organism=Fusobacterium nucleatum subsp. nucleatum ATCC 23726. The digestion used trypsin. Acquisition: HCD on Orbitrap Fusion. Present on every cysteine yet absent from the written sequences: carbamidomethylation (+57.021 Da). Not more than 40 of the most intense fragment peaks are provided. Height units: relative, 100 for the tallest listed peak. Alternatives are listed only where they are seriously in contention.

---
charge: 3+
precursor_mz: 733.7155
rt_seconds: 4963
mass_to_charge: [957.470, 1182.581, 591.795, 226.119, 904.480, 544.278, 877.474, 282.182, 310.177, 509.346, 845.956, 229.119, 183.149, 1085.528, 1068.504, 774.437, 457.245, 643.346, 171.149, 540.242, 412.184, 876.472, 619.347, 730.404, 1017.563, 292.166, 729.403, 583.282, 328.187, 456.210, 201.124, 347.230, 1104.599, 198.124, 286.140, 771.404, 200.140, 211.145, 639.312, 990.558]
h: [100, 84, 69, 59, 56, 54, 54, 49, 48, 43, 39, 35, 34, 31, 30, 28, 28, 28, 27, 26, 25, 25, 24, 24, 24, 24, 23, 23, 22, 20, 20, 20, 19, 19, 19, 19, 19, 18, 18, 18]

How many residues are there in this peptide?
Length: 19 residues.

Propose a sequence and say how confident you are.
YKVEVVEGIPQGEQVSFYK (prob. 0.99)

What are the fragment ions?
y8 = 957.470; y10 = 1182.581; y10^2+ = 591.795; int(PQ) = 226.119; b8 = 904.480; y4 = 544.278; y2 = 310.177; int(VE) = 229.119; int(IP-28) = 183.149; y9 = 1085.528; y9-17 = 1068.504; y3 = 457.245; y5 = 643.346; int(PQGEQ) = 540.242; int(PQGE) = 412.184; b5 = 619.347; b9 = 1017.563; b2 = 292.166; y10-17^2+ = 583.282; int(VEV) = 328.187; int(VE-28) = 201.124; int(PQ-28) = 198.124; int(VEG) = 286.140; y6 = 771.404; int(IP) = 211.145; int(PQGEQV) = 639.312

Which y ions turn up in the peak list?
y2, y3, y4, y5, y6, y8, y9 and y10.